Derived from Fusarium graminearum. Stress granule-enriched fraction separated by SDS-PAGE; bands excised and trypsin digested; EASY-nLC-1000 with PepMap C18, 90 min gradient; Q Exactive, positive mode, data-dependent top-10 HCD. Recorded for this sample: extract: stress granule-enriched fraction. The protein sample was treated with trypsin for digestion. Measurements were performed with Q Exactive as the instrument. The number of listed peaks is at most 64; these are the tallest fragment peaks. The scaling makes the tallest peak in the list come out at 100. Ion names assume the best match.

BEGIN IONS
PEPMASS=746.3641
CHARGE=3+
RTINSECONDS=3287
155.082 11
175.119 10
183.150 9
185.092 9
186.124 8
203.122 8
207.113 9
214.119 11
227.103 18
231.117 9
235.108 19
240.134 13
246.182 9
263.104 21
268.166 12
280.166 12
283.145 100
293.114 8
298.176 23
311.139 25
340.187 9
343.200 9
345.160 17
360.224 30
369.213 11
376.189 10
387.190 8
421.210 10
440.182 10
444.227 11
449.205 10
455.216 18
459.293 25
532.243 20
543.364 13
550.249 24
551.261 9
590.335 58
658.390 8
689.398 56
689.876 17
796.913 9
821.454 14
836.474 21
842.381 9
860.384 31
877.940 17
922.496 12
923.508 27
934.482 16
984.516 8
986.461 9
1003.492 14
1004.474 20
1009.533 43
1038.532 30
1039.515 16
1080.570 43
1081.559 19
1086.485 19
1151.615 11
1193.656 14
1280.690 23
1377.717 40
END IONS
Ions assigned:
y2 +VK	246.182
y3 +N	360.224
y4 +V	459.293
y5 +M	590.335
y6 +V	689.398
y7 +F	836.474
y8 +S	923.508
y9 +D	1038.532
y10 +I	1151.615
y12 +PE	1377.717
b2 +FY	311.139
b3 +E	440.182
b6 +EKY	860.384
b8 +PE	1086.485
y3-NH3	343.200
b6-H2O	842.381
a2	283.145
internal VN-CO	186.124
internal VM-CO	203.122
internal SF-CO	207.113
internal VN	214.119
internal PE	227.103
internal VM	231.117
internal SF	235.108
internal YE	293.114
internal PEI	340.187
internal MVN	345.160
internal EEK	387.190
internal EKY	421.210
internal VMVN	444.227
internal DSFV	449.205
internal PEID	455.216
internal YEEK	550.249
Call: FYEEKYPEIDSFVMVNVK
Match confidence: 99%
Chemical formula: C105H153N21O31S
Precursor mass error: -2.6 ppm
Intensity explained: 59%
Bonds covered: 12 of 17
From protein: Eukaryotic translation initiation factor 2 subunit alpha (FUG_LOCUS356207, A0A2H3FK64)
Precursor neutral mass: 2236.070 Da
Stretches of unproven order: F1-Y2, E4-Y6, P7-E8, V17-K18